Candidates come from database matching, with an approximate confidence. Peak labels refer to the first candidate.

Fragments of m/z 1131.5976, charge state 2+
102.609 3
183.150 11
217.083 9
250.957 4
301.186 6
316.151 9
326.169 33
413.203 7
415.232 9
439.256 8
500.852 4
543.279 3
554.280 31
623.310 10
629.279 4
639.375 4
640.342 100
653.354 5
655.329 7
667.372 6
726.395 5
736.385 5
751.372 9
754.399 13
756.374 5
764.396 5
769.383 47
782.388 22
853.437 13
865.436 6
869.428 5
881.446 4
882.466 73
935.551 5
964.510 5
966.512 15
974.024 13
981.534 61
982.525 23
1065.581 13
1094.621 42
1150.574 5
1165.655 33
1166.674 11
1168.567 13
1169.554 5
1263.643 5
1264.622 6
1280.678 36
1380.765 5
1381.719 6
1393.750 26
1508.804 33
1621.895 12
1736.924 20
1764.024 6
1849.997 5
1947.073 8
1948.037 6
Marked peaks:
* 217.083 = b2
* 301.186 = y3
* 316.151 = b3
* 326.169 = int PLD
* 413.203 = b4
* 415.232 = y4
* 439.256 = int PLDL
* 543.279 = y5
* 554.280 = int PLDLD
* 623.310 = b6-H2O
* 640.342 = y6
* 736.385 = b7-H2O
* 751.372 = y7-H2O
* 754.399 = b7
* 769.383 = y7
* 865.436 = y8-NH3
* 869.428 = b8
* 882.466 = y8
* 964.510 = b9-H2O
* 974.024 = y18++
* 981.534 = y9
* 982.525 = b9
* 1094.621 = y10
* 1150.574 = b11-H2O
* 1165.655 = y11
* 1168.567 = b11
* 1263.643 = b12-H2O
* 1280.678 = y12
* 1393.750 = y13
* 1508.804 = y14
* 1621.895 = y15
* 1736.924 = y16
* 1849.997 = y17
* 1947.073 = y18
Call: TDVPLDLDLDALVLEPQNGPK, probability 99%
Modifications: none
Formula: C100H164N24O35
Calculated mass: 2261.1791 Da
Precursor error: +0.7 ppm
Cleavages seen: 17 of 20
Neutral mass: 2261.181 Da
Residues the ladder does not order: T1-D2, G19-K21

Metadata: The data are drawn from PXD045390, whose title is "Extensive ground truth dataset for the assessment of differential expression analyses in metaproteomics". Proteolysis was carried out with trypsin. The fragmentation method was HCD, and the measurements were made on Orbitrap Exploris 480.